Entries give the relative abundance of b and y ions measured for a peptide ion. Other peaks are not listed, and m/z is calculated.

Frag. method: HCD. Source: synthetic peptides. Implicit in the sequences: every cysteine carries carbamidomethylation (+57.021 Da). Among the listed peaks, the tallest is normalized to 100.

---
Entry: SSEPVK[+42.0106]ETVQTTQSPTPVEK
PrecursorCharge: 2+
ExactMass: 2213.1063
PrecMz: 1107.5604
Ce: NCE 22
mass_to_charge: [147.1128, 276.1554, 472.2766, 500.2351, 670.3770, 757.4091, 799.3832, 857.9465, 885.4677, 900.4309, 956.0071, 986.5153, 999.4993, 1020.5284, 1087.5630, 1127.5579, 1215.6216, 1228.6056, 1314.6899, 1415.7377, 1457.7118, 1544.7439, 1714.8857]
I: [2, 14, 28, 12, 36, 38, 27, 11, 10, 10, 100, 21, 22, 7, 32, 15, 42, 9, 18, 29, 11, 30, 8]
assignment: ["y1", "y2", "y4", "b5", "y6", "y7", "b7", "y15²⁺", "y8", "b8", "y17²⁺", "y9", "b9", "y18²⁺", "y10", "b10", "y11", "b11", "y12", "y13", "b13", "b14", "y15"]

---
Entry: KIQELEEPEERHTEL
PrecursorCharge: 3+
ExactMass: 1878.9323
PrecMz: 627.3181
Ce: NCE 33
mass_to_charge: [132.1019, 242.1863, 261.1445, 328.1797, 362.1922, 370.2449, 392.7010, 499.2875, 505.7487, 570.2700, 612.3715, 634.7913, 655.3522, 691.3333, 741.4141, 755.8546, 759.8810, 784.3948, 810.4048, 819.8839, 870.4567, 874.9261, 876.4260, 913.4374, 1010.4902, 1139.5327]
I: [30, 27, 8, 5, 11, 19, 11, 30, 100, 8, 32, 8, 14, 19, 35, 5, 16, 24, 5, 14, 24, 5, 8, 16, 73, 8]
assignment: ["y1", "b2", "y2", "y5²⁺", "y3", "b3", "y6²⁺", "b4", "y8²⁺", "y9²⁺", "b5", "y10²⁺", "y5", "y11²⁺", "b6", "y12²⁺", "b12²⁺", "y6", "b13²⁺", "y13²⁺", "b7", "b14²⁺", "y14²⁺", "y7", "y8", "y9"]

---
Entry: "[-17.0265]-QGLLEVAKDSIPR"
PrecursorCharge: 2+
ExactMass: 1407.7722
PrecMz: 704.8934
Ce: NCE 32
mass_to_charge: [175.1190, 272.1717, 282.1448, 358.2085, 385.2558, 393.7271, 395.2289, 443.2613, 472.2878, 507.7826, 524.2715, 564.3246, 569.3112, 587.3148, 620.8666, 623.3399, 694.3770, 715.4097, 786.4468, 885.5153, 937.4989, 1014.5579, 1024.5310, 1127.6418, 1137.6150]
I: [6, 30, 5, 4, 5, 6, 52, 16, 47, 19, 55, 18, 1, 38, 3, 14, 4, 43, 100, 61, 12, 34, 3, 3, 3]
assignment: ["y1", "y2", "b3", "y6²⁺", "y3", "y7²⁺", "b4", "y8²⁺", "y4", "y9²⁺", "b5", "y10²⁺", "b11²⁺", "y5", "y11²⁺", "b6", "b7", "y6", "y7", "y8", "b9", "y9", "b10", "y10", "b11"]

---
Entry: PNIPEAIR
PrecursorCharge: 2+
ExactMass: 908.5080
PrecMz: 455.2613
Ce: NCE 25
mass_to_charge: [175.1190, 212.1030, 293.1714, 325.1870, 359.2401, 488.2827, 585.3355, 698.4196, 812.4625]
I: [2, 60, 5, 27, 3, 4, 100, 18, 14]
assignment: ["y1", "b2", "y5²⁺", "b3", "y3", "y4", "y5", "y6", "y7"]

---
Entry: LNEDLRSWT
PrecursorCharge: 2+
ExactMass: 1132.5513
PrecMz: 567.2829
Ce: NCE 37
mass_to_charge: [120.0655, 228.1343, 306.1448, 472.2038, 549.2780, 662.3621, 741.3890, 777.3890, 828.4210, 906.4316, 1020.4745]
I: [19, 27, 2, 2, 19, 100, 7, 48, 6, 60, 62]
assignment: ["y1", "b2", "y2", "b4", "y4", "y5", "b6", "y6", "b7", "y7", "y8"]

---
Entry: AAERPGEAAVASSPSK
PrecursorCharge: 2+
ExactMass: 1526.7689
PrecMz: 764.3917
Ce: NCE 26
mass_to_charge: [147.1128, 234.1448, 272.1241, 331.1976, 418.2296, 427.2118, 428.2252, 476.7460, 505.2617, 512.2645, 550.7828, 555.7805, 576.2988, 599.2966, 628.8333, 647.8229, 675.3672, 691.3389, 693.3546, 711.3420, 782.3792, 817.4414, 853.4163, 952.4847, 1023.5218, 1100.5582, 1110.5538, 1197.5858, 1381.6707]
I: [12, 5, 2, 100, 23, 2, 20, 9, 18, 8, 2, 3, 22, 2, 19, 2, 4, 3, 3, 10, 3, 9, 9, 16, 19, 15, 13, 53, 6]
assignment: ["y1", "y2", "b3", "y3", "y4", "b9²⁺", "b4", "b10²⁺", "y5", "b11²⁺", "y12²⁺", "b12²⁺", "y6", "b13²⁺", "y13²⁺", "b14²⁺", "y7", "b15²⁺", "y14²⁺", "b7", "b8", "y9", "b9", "b10", "b11", "y12", "b12", "b13", "b15"]

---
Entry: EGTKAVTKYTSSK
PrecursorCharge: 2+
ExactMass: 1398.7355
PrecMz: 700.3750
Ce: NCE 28
mass_to_charge: [556.8192, 635.8537, 814.4305, 913.4989, 984.5360]
I: [50, 100, 100, 100, 100]
assignment: ["y10²⁺", "y12²⁺", "y7", "y8", "y9"]

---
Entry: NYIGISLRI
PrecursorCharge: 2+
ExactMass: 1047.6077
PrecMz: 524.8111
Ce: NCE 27
mass_to_charge: [132.1019, 278.1135, 288.2030, 386.2580, 391.1976, 401.2871, 448.2191, 488.3191, 601.4032, 658.4246, 771.5087, 934.5720]
I: [3, 38, 2, 2, 24, 2, 3, 13, 9, 100, 70, 2]
assignment: ["y1", "b2", "y2", "y7²⁺", "b3", "y3", "b4", "y4", "y5", "y6", "y7", "y8"]

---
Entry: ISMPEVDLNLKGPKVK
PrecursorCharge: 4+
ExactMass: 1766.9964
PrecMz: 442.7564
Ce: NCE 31
mass_to_charge: [147.1128, 201.1234, 246.1812, 264.6788, 332.1638, 371.2326, 429.2166, 442.2898, 471.3289, 479.6206, 498.8318, 528.3504, 556.3453, 558.2592, 605.8795, 670.4008, 718.9272, 772.3546, 883.5724, 996.6564, 1111.6833]
I: [42, 64, 15, 8, 6, 3, 12, 83, 17, 62, 40, 98, 100, 28, 29, 19, 89, 4, 25, 7, 5]
assignment: ["y1", "b2", "y2", "y5²⁺", "b3", "y10³⁺", "b4", "y8²⁺", "y4", "y13³⁺", "y9²⁺", "y5", "y10²⁺", "b5", "y11²⁺", "y12²⁺", "y13²⁺", "b7", "y8", "y9", "y10"]

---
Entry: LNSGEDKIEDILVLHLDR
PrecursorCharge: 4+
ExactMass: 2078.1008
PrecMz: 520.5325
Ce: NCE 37
mass_to_charge: [175.1190, 228.1343, 270.6481, 290.1459, 315.1663, 327.1901, 376.7243, 403.2299, 433.2664, 489.8084, 526.9665, 540.2889, 547.3218, 611.8431, 653.3729, 668.3852, 732.4327, 744.3522, 752.4413, 789.9461, 865.5254, 882.9781, 978.6095, 1093.6365, 1101.5059, 1214.5900, 1222.6790, 1335.7631]
I: [40, 20, 37, 10, 1, 19, 10, 39, 9, 2, 2, 94, 2, 4, 100, 3, 3, 4, 76, 2, 36, 1, 5, 8, 7, 1, 11, 4]
assignment: ["y1", "b2", "y4²⁺", "y2", "b3", "y5²⁺", "y6²⁺", "y3", "y7²⁺", "y8²⁺", "y13³⁺", "y4", "y9²⁺", "y10²⁺", "y5", "y11²⁺", "y12²⁺", "b7", "y6", "y13²⁺", "y7", "y15²⁺", "y8", "y9", "b10", "b11", "y10", "y11"]

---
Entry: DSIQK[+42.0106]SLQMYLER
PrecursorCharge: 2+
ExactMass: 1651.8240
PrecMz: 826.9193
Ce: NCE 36
mass_to_charge: [175.1190, 203.0663, 304.1616, 316.1503, 417.2456, 444.2089, 580.3090, 614.3144, 711.3494, 839.4080, 952.4921, 1039.5240, 1209.6296, 1337.6882]
I: [31, 9, 12, 7, 17, 5, 24, 5, 28, 32, 31, 100, 60, 25]
assignment: ["y1", "b2", "y2", "b3", "y3", "b4", "y4", "b5", "y5", "y6", "y7", "y8", "y9", "y10"]

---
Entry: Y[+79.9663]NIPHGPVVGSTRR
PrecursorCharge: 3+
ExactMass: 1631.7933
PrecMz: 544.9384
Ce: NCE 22
mass_to_charge: [358.0799, 436.2591, 464.7698, 471.1639, 533.2993, 581.8256, 638.3677, 705.2756, 729.8481]
I: [21, 1, 5, 12, 3, 100, 5, 2, 1]
assignment: ["b2", "y8²⁺", "y9²⁺", "b3", "y10²⁺", "y11²⁺", "y12²⁺", "b5", "b13²⁺"]

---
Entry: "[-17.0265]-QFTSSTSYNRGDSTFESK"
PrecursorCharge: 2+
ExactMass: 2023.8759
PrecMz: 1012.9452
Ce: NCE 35
mass_to_charge: [147.1128, 234.1448, 259.1077, 360.1554, 363.1874, 447.1874, 510.2558, 534.2195, 570.7676, 611.3035, 652.2993, 695.8153, 698.3356, 722.2991, 746.3392, 758.3210, 789.8552, 813.3625, 833.3712, 870.3840, 883.8950, 1026.4851, 1140.5280, 1155.5065, 1212.5280, 1303.5913, 1327.5549, 1390.6233, 1414.5869, 1491.6710, 1515.6346, 1578.7030, 1662.7030, 1665.7351, 1791.7456]
I: [35, 100, 9, 47, 21, 15, 17, 3, 1, 6, 2, 3, 13, 2, 2, 1, 4, 2, 3, 5, 2, 3, 7, 6, 2, 7, 31, 11, 8, 9, 13, 6, 7, 3, 13]
assignment: ["y1", "y2", "b2", "b3", "y3", "b4", "y4", "b5", "y10²⁺", "y5", "y11²⁺", "y12²⁺", "y6", "b7", "y13²⁺", "b14²⁺", "y14²⁺", "y7", "y15²⁺", "y8", "y16²⁺", "y9", "y10", "b10", "b11", "y11", "b12", "y12", "b13", "y13", "b14", "y14", "b15", "y15", "b16"]